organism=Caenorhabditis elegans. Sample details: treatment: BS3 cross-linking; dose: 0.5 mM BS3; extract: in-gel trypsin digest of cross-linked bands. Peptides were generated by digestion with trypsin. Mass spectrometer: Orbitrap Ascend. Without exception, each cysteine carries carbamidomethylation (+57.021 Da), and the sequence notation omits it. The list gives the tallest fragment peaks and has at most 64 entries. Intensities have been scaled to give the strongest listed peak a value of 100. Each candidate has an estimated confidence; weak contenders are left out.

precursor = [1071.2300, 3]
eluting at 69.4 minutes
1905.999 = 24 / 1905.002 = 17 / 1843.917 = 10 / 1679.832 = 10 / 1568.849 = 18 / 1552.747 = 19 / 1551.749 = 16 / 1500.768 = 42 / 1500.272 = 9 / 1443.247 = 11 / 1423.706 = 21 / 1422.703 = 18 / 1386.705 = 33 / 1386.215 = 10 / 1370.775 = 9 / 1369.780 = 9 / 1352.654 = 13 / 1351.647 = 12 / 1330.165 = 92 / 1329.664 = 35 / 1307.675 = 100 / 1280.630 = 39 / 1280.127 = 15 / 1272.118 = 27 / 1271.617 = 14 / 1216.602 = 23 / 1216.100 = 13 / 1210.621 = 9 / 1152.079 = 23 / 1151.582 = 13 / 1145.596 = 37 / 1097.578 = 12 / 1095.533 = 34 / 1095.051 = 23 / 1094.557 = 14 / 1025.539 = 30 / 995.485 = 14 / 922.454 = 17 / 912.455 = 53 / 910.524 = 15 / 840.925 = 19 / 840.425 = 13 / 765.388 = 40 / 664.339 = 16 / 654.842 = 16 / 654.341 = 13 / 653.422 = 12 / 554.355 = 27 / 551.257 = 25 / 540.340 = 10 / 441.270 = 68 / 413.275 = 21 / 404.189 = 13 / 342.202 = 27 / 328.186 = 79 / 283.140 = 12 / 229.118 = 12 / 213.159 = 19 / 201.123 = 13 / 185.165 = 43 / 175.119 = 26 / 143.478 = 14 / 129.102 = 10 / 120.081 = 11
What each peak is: 175.119 [y(1)]; 404.189 [y(3)]; 551.257 [y(4)]; 664.339 [y(5)]; 765.388 [y(6)]; 912.455 [y(7)]; 1025.539 [y(8)]; 1210.621 [y(10)]; 1307.675 [y(11)]; 654.341 [y(11)^2]; 1422.703 [y(12)]; 1551.749 [y(13)]; 1679.832 [y(14)]; 840.425 [y(14)^2]; 995.485 [y(16)^2]; 1151.582 [y(19)^2]; 1216.100 [y(20)^2]; 1280.127 [y(21)^2]; 1329.664 [y(22)^2]; 1386.215 [y(23)^2]; 1500.272 [y(25)^2]; 213.159 [b(2)]; 328.186 [b(3)]; 441.270 [b(4)]; 554.355 [b(5)]; 653.422 [b(6)]; 910.524 [b(8)]; 1369.780 [b(12)]; 1905.002 [b(16)]; 1271.617 [y(21)-NH3^2]; 185.165 [a(2)]; 413.275 [a(4)]; 201.123 [int(ID-CO)]; 229.118 [int(ID)]; 283.140 [int(PNA)]; 342.202 [int(IDL)]; 120.081 [F immonium]; 654.842 [y(11)^2 iso1]; 840.925 [y(14)^2 iso1]; 1152.079 [y(19)^2 iso1]; 1216.602 [y(20)^2 iso1]; 1272.118 [y(21)-NH3^2 iso1]; 1280.630 [y(21)^2 iso1]; 1330.165 [y(22)^2 iso1]; 1370.775 [b(12) iso1]; 1423.706 [y(12) iso1]; 1552.747 [y(13) iso1]; 1905.999 [b(16) iso1]
Call: VIDLIVQELAQFYKEDPNALFTLFNDR
Conf.: 99%
Mods: none | Chemical formula: C149H227N35O44 | Theoretical neutral mass: 3210.6601 Da | Error: +2.5 ppm | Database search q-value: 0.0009 | From protein: Condensin complex subunit capg-1 (capg-1, G5EFJ4) | Measured neutral mass: 3210.668 Da | Order taken from the database: V1-I2, L9-Q11, N18-A19, N25-D26